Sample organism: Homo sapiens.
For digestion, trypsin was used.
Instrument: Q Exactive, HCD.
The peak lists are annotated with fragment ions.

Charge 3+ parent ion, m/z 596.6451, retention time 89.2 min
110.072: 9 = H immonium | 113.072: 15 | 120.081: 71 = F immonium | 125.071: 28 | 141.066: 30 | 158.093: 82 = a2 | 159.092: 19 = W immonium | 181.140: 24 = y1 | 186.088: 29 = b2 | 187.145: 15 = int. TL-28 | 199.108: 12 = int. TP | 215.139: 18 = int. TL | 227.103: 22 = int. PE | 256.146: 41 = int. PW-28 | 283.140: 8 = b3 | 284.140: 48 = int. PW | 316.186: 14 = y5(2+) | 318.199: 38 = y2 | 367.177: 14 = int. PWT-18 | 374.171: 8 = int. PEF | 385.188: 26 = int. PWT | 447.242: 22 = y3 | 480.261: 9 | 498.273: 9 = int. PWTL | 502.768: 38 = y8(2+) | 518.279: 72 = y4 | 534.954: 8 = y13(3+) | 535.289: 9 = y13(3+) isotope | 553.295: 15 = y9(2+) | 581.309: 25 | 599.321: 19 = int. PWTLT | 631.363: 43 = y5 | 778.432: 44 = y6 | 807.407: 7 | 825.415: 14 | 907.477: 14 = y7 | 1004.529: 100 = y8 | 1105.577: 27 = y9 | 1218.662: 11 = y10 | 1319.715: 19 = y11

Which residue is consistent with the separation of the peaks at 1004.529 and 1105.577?
They sit 101.048 apart, and that matches threonine (T) (residue mass 101.048).

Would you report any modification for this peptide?
Affirmative: a heavy SILAC label on R15.

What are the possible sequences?
- NAPWTLTPEFLAEHR(+6.02), 99%